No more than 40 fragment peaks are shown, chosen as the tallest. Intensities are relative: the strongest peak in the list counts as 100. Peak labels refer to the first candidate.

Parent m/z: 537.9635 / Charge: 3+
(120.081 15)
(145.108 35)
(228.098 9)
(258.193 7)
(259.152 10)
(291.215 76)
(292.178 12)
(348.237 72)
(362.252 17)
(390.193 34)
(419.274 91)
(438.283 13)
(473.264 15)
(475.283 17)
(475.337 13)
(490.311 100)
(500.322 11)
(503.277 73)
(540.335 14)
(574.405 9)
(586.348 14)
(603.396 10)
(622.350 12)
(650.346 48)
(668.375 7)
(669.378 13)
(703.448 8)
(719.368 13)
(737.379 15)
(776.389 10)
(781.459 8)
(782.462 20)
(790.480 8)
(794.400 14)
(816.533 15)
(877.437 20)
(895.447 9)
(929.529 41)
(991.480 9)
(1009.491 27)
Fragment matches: 291.215 y1+, 348.237 y2+, 419.274 y3+, 490.311 y4+, 603.396 y5+, 259.152 b1+, 390.193 b2+, 503.277 b3+, 650.346 b4+, 737.379 b5+, 794.400 b6+, 895.447 b7+, 1009.491 b8+, 473.264 y9-NH3++, 719.368 b5-H2O+, 776.389 b6-H2O+, 877.437 b7-H2O+, 991.480 b8-H2O+, 475.283 a3+, 622.350 a4+, 120.081 immonium F, 145.108 intact tag
Proposed sequence: [iTRAQ4plex]-NMLFSGTNIAAGK[iTRAQ4plex] (99%)
Molecular formula: C65[13C]6H118N18[15N]2O20S | Error: -0.5 ppm | Bonds covered: 12 of 12 | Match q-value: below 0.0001 | Precursor neutral mass: 1610.869 Da

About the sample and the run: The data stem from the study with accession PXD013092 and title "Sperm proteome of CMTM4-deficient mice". Species of origin: Mus musculus. The sample: material: sperm; itraq mix: Cmtm4 knockout and wild type. Cleaved with trypsin. The experiment used Q Exactive as its mass spectrometer.